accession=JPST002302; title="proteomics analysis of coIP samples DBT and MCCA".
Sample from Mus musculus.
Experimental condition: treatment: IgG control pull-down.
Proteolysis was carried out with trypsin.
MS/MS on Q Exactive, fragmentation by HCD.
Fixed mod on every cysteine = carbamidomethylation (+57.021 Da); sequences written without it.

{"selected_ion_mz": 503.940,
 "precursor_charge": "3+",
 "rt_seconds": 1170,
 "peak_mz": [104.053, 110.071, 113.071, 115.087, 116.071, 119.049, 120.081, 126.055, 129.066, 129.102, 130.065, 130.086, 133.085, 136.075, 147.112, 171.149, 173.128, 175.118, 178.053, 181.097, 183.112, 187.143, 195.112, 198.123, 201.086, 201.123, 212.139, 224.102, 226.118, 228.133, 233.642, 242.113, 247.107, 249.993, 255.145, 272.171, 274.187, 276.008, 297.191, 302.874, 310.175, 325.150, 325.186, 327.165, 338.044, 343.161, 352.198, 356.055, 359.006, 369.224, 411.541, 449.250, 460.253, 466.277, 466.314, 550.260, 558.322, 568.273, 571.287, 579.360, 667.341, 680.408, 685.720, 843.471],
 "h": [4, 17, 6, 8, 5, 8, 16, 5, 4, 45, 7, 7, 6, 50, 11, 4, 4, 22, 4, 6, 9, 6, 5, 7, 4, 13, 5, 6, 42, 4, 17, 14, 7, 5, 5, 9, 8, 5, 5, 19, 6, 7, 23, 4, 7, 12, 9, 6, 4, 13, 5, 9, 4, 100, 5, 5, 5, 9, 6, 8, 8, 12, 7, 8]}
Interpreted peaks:
y1+: 175.118
y2+: 272.171
y3+: 369.224
y4+: 466.277
y4++: 233.642
y5+: 579.360
y6+: 680.408
y7+: 843.471
b2+: 242.113
b3+: 343.161
b5+: 568.273
b6+: 667.341
y2-NH3+: 255.145
y3-NH3+: 352.198
y4-NH3+: 449.250
b2-H2O+: 224.102
b3-H2O+: 325.150
b5-H2O+: 550.260
internal-PP: 195.112
internal-PQ-CO: 198.123
internal-PQ: 226.118
internal-QV: 228.133
internal-PQV: 325.186
internal-QTP: 327.165
immonium Y: 136.075
Sequence: (ac)-AQTPQVYTIPPPR
Chance of being right: 85%
Other candidates: n/a
Measured neutral mass: 1508.798 Da | Order not shown by the fragments: A1-Q2, P4-Q5